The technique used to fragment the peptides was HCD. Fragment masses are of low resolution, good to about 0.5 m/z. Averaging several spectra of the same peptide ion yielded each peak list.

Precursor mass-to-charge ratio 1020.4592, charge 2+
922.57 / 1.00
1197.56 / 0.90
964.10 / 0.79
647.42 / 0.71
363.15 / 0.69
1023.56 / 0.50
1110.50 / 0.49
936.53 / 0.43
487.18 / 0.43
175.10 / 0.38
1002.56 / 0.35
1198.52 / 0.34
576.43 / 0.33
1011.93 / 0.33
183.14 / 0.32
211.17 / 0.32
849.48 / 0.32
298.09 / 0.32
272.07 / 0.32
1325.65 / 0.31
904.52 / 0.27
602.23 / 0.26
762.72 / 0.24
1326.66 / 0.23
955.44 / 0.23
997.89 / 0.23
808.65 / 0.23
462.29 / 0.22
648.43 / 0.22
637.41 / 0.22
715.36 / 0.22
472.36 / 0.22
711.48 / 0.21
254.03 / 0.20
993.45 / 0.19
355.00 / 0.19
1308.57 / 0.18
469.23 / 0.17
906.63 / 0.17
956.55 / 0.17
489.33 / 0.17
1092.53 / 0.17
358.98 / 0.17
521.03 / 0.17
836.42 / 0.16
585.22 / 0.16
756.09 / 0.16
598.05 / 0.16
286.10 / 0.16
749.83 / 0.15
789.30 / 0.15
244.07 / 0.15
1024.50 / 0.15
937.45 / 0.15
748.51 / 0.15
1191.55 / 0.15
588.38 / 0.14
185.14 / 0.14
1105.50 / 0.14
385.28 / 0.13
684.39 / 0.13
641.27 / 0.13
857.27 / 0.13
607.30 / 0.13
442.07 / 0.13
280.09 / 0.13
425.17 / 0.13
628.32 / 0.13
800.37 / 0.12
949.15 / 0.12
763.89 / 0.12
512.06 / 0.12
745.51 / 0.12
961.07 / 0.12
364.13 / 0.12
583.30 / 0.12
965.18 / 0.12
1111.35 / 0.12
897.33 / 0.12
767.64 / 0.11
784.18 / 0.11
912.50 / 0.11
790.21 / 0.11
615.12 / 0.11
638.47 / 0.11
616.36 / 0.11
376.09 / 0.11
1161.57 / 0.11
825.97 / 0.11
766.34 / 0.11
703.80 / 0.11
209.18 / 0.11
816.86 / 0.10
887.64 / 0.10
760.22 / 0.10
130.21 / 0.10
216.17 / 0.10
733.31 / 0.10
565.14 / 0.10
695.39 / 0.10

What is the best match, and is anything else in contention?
{"LPSSSQDQSSSSSDANVSTR": "99%"}

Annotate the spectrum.
175.10 → y1
183.14 → a2
211.17 → b2
298.09 → b3
363.15 → y3
364.13 → y3 M+1
385.28 → b4
462.29 → y4
472.36 → b5
576.43 → y5
583.30 → b6-NH3
647.42 → y6
648.43 → y6 M+1
715.36 → b7
849.48 → y8
912.50 → b9-H2O
936.53 → y9
937.45 → y9 M+1
964.10 → y19²⁺
1011.93 → parent-H2O²⁺
1023.56 → y10
1024.50 → y10 M+1
1092.53 → y11-H2O
1110.50 → y11
1111.35 → y11 M+1
1191.55 → b12
1197.56 → y12
1198.52 → y12 M+1
1308.57 → y13-NH3
1325.65 → y13
1326.66 → y13 M+1

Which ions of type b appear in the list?
b2, b3, b4, b5, b7 and b12.

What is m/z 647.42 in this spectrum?
The signal at m/z 647.42 is annotated y6: the last 6 residues (ANVSTR), charge 1+.